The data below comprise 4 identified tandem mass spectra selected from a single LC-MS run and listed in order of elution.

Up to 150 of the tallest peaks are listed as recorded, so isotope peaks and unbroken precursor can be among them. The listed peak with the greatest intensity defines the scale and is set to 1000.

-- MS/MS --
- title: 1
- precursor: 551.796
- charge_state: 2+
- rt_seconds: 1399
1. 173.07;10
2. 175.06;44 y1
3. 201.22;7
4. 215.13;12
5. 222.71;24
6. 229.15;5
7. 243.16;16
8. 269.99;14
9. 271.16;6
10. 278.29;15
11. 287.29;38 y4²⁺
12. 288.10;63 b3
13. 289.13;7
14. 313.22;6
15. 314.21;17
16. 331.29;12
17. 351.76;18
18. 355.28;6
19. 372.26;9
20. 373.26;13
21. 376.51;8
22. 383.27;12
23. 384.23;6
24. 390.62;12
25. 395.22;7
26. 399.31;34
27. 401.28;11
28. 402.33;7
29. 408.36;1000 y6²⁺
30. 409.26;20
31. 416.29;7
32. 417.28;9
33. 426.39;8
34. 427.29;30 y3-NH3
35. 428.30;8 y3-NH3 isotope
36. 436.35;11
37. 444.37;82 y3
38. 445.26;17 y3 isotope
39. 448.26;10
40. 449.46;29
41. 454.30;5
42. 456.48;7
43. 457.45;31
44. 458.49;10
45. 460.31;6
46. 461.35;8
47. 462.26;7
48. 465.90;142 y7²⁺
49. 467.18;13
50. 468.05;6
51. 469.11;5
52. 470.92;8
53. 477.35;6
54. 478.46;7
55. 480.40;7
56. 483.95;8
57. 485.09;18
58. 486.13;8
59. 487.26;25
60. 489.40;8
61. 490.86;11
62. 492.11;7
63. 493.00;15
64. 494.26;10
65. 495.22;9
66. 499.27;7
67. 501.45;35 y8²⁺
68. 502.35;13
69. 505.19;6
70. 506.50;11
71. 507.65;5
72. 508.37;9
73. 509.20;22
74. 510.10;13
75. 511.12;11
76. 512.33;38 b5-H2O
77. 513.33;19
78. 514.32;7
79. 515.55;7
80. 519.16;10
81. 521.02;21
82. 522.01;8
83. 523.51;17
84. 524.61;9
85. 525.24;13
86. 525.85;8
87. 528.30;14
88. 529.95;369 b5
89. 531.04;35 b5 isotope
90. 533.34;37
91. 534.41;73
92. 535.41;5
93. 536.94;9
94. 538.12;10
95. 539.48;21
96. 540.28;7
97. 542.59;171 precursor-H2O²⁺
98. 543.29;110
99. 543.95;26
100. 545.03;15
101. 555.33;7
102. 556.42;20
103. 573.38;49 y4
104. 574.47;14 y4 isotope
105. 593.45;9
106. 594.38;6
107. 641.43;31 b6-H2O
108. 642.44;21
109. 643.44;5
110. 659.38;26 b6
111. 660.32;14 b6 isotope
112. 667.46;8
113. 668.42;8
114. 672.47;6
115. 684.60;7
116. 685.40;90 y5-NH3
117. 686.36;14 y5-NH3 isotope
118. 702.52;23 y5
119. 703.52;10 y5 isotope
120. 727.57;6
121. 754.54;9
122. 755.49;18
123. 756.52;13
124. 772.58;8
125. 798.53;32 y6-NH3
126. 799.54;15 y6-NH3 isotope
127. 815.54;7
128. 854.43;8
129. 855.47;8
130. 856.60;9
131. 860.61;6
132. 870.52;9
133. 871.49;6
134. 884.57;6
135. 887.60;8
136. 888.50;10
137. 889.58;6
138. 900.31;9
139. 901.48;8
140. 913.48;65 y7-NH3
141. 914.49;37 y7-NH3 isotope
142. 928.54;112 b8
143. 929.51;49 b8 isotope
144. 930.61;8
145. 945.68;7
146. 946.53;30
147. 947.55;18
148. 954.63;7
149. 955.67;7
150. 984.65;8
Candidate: TADLEEIRR 99%

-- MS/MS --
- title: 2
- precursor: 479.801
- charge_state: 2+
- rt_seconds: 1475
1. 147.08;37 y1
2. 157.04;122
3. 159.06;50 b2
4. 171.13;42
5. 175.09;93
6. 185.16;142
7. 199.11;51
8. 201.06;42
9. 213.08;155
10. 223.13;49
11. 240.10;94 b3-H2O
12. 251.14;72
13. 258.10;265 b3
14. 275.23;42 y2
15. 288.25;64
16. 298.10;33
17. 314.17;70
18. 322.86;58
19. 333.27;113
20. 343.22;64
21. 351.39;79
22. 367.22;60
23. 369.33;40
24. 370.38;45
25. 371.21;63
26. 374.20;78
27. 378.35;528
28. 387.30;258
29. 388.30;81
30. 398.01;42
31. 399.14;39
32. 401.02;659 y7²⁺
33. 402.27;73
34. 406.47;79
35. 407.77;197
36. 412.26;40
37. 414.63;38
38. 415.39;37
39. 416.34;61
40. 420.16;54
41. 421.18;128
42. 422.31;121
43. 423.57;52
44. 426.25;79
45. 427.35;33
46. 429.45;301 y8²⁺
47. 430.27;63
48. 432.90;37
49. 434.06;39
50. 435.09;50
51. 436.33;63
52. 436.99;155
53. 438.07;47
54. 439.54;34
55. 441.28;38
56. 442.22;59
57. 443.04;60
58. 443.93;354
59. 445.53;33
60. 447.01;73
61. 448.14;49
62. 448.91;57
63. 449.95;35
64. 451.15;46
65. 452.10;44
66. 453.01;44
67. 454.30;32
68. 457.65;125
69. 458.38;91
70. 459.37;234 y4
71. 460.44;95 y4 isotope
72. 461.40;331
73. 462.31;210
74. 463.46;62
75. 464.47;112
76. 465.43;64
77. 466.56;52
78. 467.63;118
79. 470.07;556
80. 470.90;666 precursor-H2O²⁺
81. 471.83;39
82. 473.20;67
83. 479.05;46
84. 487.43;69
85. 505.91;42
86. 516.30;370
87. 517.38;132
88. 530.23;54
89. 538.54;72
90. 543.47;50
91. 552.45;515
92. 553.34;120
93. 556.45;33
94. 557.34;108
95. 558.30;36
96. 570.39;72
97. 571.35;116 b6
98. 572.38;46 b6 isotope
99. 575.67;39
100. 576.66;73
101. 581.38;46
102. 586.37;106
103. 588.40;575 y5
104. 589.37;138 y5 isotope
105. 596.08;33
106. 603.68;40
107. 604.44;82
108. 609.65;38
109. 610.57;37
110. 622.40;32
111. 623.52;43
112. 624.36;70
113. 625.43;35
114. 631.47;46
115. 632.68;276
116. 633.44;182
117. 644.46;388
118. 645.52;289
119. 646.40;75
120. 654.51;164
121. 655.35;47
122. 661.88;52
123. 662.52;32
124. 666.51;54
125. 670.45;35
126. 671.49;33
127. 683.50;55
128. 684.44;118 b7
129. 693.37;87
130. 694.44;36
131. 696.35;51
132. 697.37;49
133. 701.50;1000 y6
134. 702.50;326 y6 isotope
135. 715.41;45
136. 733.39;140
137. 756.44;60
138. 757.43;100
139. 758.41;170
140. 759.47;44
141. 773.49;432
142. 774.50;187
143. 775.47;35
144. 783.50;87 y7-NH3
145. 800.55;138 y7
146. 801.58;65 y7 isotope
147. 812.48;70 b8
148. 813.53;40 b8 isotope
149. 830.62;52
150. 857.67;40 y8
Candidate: TGVIEALKK 99%

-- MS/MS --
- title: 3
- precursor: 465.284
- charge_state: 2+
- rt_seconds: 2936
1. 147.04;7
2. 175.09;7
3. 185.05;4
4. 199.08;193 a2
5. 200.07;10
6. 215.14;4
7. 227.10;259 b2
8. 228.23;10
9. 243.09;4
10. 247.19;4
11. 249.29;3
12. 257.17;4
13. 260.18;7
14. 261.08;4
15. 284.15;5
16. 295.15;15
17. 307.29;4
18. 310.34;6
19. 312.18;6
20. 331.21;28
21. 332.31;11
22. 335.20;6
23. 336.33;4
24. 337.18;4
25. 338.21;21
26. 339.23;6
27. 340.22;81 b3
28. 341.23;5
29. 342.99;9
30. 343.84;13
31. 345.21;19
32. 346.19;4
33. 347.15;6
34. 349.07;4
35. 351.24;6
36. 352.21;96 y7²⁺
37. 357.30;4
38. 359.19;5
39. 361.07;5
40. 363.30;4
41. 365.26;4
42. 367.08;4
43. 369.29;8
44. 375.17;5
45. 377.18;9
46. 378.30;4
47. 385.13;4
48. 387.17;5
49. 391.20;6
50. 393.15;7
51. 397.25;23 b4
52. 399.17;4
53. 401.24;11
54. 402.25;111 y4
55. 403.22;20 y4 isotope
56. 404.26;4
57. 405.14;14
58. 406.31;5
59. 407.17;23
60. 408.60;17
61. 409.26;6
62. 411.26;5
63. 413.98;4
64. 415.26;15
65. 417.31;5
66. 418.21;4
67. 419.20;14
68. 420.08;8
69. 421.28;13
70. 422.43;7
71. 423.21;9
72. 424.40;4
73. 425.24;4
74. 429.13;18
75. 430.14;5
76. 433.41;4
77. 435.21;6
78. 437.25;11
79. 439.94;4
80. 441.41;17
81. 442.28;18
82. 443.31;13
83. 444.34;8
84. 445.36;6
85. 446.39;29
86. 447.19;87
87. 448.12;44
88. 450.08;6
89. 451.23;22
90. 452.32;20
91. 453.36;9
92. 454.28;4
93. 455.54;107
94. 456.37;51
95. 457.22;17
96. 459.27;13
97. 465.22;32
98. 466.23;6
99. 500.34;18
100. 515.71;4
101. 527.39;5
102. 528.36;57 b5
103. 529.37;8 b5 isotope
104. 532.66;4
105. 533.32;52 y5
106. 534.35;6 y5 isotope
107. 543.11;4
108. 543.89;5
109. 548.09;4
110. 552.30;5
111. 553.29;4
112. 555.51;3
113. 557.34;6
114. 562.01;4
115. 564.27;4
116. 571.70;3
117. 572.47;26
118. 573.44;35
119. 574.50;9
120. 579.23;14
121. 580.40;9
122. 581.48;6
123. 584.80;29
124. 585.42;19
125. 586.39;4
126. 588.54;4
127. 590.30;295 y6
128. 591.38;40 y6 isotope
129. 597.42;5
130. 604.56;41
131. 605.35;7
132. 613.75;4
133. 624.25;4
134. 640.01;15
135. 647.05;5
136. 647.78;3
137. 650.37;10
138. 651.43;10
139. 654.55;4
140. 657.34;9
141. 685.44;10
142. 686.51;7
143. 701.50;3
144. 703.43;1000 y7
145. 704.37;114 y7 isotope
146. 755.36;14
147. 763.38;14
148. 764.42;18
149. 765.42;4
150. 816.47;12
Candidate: LILGMGGIR 99%

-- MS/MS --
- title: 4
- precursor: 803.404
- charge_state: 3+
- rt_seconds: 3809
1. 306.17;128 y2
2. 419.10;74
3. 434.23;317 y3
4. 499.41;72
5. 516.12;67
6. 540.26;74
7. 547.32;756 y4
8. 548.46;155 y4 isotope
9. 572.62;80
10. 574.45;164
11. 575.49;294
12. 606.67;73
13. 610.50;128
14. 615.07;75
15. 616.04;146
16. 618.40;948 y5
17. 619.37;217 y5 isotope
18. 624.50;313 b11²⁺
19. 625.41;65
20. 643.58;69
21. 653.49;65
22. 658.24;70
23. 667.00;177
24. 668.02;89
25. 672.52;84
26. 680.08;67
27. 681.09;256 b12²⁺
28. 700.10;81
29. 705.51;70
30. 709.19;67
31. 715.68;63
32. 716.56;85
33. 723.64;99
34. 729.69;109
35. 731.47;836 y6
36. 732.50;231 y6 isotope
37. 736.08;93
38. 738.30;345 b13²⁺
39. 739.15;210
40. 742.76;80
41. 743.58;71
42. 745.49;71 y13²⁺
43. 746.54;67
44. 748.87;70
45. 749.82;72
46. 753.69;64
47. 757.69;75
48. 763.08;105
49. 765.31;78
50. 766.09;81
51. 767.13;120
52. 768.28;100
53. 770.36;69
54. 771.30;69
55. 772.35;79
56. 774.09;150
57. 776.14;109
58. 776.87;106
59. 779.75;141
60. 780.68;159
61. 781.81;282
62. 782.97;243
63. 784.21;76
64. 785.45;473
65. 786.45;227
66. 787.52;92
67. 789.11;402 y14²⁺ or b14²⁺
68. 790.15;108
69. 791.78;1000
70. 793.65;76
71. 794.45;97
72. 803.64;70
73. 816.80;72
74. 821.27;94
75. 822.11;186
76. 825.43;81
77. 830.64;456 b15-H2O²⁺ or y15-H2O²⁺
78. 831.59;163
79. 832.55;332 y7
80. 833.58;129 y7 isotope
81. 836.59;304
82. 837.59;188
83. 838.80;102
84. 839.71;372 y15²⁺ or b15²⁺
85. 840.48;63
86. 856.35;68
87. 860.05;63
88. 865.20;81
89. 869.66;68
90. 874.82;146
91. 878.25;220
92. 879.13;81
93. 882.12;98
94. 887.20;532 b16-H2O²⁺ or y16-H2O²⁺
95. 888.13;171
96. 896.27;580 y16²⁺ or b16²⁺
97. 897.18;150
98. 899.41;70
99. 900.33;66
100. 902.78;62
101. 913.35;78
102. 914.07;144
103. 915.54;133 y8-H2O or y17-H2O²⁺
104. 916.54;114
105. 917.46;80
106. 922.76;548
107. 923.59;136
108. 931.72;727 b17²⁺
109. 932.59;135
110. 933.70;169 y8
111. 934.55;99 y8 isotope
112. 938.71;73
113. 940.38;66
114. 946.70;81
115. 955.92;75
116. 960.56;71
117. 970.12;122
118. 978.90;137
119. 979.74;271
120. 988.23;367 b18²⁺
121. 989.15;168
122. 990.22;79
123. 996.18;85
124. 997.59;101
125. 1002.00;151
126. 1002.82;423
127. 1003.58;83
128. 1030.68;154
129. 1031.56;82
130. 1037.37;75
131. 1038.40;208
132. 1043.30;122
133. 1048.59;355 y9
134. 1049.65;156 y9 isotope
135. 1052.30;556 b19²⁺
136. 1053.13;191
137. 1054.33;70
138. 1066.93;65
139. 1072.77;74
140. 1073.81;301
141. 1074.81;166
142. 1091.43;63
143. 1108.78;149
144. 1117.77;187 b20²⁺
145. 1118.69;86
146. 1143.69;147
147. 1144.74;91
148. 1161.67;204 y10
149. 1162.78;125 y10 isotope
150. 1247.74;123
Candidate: YIHM(+15.99)GLTSNDVLDTTLALQMR 99%

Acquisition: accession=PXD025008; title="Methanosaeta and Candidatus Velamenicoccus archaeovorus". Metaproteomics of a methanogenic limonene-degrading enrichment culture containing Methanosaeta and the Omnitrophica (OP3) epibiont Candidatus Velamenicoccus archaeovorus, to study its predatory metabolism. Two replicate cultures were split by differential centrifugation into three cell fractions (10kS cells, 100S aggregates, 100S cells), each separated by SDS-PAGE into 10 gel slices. The sample: run type: fraction series; organism: Methanosaeta and Candidatus Velamenicoccus archaeovorus (enrichment culture); material: cells; medium: methanogenic medium with limonene as carbon source; extract: 10 000 S pellet (10kS cells); fraction: gel slice 01. The peptides result from digestion with trypsin. Acquisition details: instrument LTQ Orbitrap Velos, fragmentation CID. MS2 resolution: low (0.5 m/z tolerance).